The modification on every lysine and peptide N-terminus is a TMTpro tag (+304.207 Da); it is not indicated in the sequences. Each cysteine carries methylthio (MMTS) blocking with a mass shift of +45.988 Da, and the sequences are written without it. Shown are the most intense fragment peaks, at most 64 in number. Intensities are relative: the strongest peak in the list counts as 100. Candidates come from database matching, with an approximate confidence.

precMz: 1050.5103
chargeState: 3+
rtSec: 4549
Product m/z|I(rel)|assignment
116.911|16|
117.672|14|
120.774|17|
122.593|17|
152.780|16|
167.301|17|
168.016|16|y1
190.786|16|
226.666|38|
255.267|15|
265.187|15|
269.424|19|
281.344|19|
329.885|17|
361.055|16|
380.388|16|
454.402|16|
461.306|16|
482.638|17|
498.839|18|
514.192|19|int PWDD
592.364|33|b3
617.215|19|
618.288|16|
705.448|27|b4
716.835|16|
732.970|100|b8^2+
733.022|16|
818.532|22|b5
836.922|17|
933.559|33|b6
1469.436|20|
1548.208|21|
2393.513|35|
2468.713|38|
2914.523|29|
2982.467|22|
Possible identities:
1. SSILLDVKPWDDETDM(ox)AQLEAC (prob. 90%)
Elemental formula: C123[13C]14H219N27[15N]4O46S3; Share of listed intensity explained: 30%; Cleavages seen: 6 of 21; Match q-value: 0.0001; Protein match: Elongation factor 1-delta (EEF1D, P29692); Residues: 196-217; Protein's organism: Homo sapiens; Termini: one end was not made by the enzyme; Residues the ladder does not order: S1-I3, V7-K8, P9-A21

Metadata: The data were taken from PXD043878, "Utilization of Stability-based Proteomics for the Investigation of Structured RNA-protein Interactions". The material is from Homo sapiens. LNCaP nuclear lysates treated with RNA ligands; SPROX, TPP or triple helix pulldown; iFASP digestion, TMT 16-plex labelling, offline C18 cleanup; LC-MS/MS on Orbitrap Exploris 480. Sample conditions: strain: LNCaP; material: nuclear lysate. The proteins underwent trypsin digestion. Acquired on Orbitrap Exploris 480 with HCD.